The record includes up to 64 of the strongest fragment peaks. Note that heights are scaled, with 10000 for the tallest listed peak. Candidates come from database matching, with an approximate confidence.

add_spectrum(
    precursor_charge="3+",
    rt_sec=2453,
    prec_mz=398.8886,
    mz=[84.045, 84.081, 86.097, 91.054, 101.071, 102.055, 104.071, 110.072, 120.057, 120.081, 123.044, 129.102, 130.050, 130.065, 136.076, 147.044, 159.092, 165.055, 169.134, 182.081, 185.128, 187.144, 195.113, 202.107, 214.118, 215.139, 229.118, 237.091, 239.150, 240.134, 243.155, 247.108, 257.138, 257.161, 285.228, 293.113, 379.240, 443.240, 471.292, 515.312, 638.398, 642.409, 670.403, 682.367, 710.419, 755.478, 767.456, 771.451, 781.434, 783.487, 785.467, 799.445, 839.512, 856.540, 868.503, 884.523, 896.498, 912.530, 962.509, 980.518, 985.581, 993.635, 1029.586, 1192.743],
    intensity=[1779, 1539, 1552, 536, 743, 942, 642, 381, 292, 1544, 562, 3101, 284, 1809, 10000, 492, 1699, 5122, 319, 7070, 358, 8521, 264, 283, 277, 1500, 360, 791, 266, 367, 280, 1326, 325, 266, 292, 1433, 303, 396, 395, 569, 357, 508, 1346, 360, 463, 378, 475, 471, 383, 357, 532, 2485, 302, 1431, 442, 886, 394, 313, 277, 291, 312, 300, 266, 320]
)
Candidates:
  TLKQKWVEY: 0.99
Mods: none
Calculated monoisotopic mass: 1193.6445 Da
Backbone bonds with an ion: 4 of 8
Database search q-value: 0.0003
Source protein: Cytohesin-interacting protein (CYTIP, O60759)
Residues the ladder does not order: T1-L2, K3-Q4, K5-W6, V7-E8
Peak assignments:
- imm(Y), 136.076
- a2, 187.144
- y1, 182.081
- imm(E-H2O), 84.045
- imm(W), 159.092
- imm(L/I), 86.097
- imm(K-NH3), 84.081
- b2, 215.139
- y2-H2O, 293.113
- imm(E), 102.055
- imm(Q), 101.071
- b6, 785.467
- b6-H2O, 767.456
- internal QKW, 443.240
- b4, 471.292
- internal VE, 229.118
- y7, 980.518
- y7-H2O, 962.509
- internal KQ, 257.161

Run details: The study covers Homo sapiens and Human immunodeficiency virus 1. Sample conditions: strain: CD4.221-C*12:02; material: B lymphoblastoid cells; treatment: HIV-1 NL4-3 PolV472A infection; genotype: virus Pol V472A mutant; time: 3 days post infection; extract: HLA class I peptides (W6/32 immunoprecipitation); fraction: even fraction pool. Undigested sample; no protease applied. Note that the instrument was Q Exactive HF.